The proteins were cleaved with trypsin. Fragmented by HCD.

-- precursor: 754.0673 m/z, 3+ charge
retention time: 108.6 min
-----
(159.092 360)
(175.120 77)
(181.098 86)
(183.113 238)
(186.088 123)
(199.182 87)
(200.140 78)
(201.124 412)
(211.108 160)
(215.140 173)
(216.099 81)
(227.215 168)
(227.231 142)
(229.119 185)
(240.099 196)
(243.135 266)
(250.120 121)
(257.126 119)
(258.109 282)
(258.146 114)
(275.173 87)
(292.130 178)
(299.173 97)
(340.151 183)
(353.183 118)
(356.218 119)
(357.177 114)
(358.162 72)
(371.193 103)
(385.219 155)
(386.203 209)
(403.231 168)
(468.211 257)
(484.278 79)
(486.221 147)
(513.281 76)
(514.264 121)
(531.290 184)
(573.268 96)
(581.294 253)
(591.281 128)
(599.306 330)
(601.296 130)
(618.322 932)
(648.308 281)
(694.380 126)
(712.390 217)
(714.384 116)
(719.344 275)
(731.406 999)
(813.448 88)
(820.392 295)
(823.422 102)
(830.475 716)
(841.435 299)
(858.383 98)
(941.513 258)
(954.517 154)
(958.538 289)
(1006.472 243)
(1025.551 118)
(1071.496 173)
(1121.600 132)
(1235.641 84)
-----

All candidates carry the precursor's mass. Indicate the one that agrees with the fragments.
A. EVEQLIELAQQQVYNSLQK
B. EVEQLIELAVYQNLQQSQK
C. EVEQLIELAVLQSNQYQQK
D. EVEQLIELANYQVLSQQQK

EVEQLIELANYQVLSQQQK, labeled D. The b and y ions that match come to 11 for A, 12 for B, 12 for C and 17 for D.

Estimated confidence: 99%
Matched peaks: y2 +QK = 275.17; y3 +Q = 403.23; y4 +Q = 531.29; y5 +S = 618.32; y6 +L = 731.41; y7 +V = 830.48; y8 +Q = 958.54; y9 +Y = 1121.60; y10 +N = 1235.64; b2 +EV = 229.12; b3 +E = 358.16; b4 +Q = 486.22; b5 +L = 599.31; b6 +I = 712.39; b7 +E = 841.44; b8 +L = 954.52; b9 +A = 1025.55; y2-NH3 = 258.15; y3-H2O = 385.22; y3-NH3 = 386.20; y4-H2O = 513.28; y4-NH3 = 514.26; y5-NH3 = 601.30; y6-NH3 = 714.38; y7-NH3 = 813.45; y8-NH3 = 941.51; b2-H2O = 211.11; b3-H2O = 340.15; b4-H2O = 468.21; b5-H2O = 581.29; b6-H2O = 694.38; b7-H2O = 823.42; a2 = 201.12; int. AN = 186.09; int. IE-CO = 215.14; int. SQ = 216.10; int. EQ-H2O = 240.10; int. IE = 243.14; int. QQ = 257.13; int. EQ = 258.11; int. YQ = 292.13; int. LAN = 299.17; int. EQL-H2O = 353.18; int. LIE = 356.22; int. VEQ = 357.18; int. EQL = 371.19; int. EQLI = 484.28